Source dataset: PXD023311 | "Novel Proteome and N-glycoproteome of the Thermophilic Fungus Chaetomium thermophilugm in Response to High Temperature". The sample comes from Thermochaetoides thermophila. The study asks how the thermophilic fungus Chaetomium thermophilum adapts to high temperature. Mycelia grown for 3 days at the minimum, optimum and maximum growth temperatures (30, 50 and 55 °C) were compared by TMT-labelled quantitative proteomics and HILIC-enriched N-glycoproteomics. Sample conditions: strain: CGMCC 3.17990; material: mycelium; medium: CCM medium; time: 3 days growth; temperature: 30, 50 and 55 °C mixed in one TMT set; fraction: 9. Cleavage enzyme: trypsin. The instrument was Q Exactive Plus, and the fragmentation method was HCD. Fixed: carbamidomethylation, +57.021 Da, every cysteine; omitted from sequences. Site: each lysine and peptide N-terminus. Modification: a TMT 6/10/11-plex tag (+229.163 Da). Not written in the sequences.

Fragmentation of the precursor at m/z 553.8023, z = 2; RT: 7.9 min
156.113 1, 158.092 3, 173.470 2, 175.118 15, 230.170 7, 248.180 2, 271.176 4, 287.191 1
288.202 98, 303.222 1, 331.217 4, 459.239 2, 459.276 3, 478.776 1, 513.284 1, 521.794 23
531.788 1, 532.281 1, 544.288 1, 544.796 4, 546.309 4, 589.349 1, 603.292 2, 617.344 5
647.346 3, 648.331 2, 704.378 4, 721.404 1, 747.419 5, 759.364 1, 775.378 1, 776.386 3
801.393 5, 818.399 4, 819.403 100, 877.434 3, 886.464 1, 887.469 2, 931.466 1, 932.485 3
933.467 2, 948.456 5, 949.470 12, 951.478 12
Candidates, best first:
  TQSASDIR (99%)
Mods: only the fixed ones
Calculated monoisotopic mass: 1105.5930 Da
Mass error: -2.7 ppm
Bond coverage: 7 of 7
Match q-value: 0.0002
Species: Chaetomium thermophilum
Neutral mass: 1105.590 Da
Order not shown by the fragments: none
Matched peaks: 158.09 y1-NH3; 175.12 y1; 230.17 cleaved tag; 271.18 y2-NH3; 288.20 y2; 303.22 a1; 331.22 b1; 459.28 b2; 544.80 prec-H2O(2+); 546.31 b3; 589.35 a4; 617.34 b4; 648.33 y6; 704.38 b5; 759.36 y7-NH3; 776.39 y7; 801.39 b6-H2O; 819.40 b6; 932.49 b7